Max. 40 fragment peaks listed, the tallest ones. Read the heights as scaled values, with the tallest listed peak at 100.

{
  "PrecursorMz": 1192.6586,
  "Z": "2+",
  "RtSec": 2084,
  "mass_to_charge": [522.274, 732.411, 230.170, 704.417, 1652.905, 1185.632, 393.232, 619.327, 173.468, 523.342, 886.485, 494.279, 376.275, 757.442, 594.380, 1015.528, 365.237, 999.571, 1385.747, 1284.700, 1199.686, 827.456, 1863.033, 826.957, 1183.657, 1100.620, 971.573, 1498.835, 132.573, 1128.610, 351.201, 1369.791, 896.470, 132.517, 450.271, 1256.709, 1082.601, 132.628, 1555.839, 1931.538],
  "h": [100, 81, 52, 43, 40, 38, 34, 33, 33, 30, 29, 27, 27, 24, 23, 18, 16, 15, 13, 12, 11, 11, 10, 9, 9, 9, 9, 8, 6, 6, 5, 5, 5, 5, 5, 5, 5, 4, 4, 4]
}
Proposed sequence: [TMT6plex]-YEPLPGLTVGLEEYAFK[TMT6plex], probability 99%
Elemental formula: C108[13C]8H176N20[15N]2O31
Monoisotopic mass: 2383.3081 Da
Protein: Cytochrome b-c1 complex subunit 2, mitochondrial (CTHT_0007240, G0RYM7)
Location: 72-88
Taxon: Chaetomium thermophilum
Observed mass: 2383.303 Da
Identified fragments: y(1) = 376.275; y(2) = 523.342; y(3) = 594.380; y(4) = 757.442; y(6) = 1015.528; y(7) = 1128.610; y(8) = 1185.632; y(9) = 1284.700; y(10) = 1385.747; y(12) = 1555.839; y(13) = 1652.905; y(13)^2 = 826.957; y(15) = 1863.033; b(1) = 393.232; b(2) = 522.274; b(3) = 619.327; b(4) = 732.411; b(6) = 886.485; b(7) = 999.571; b(8) = 1100.620; b(9) = 1199.686; b(10) = 1256.709; b(11) = 1369.791; b(12) = 1498.835; b(8)-H2O = 1082.601; a(1) = 365.237; a(2) = 494.279; a(4) = 704.417; a(7) = 971.573; prec-H2O^2 = 1183.657; tag ion = 230.170; y(13)^2 M+1 = 827.456

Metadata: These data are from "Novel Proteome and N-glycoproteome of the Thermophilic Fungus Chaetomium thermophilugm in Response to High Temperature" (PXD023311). Organism: Thermochaetoides thermophila. Digested with trypsin. The instrument was Q Exactive Plus, and the fragmentation method was HCD.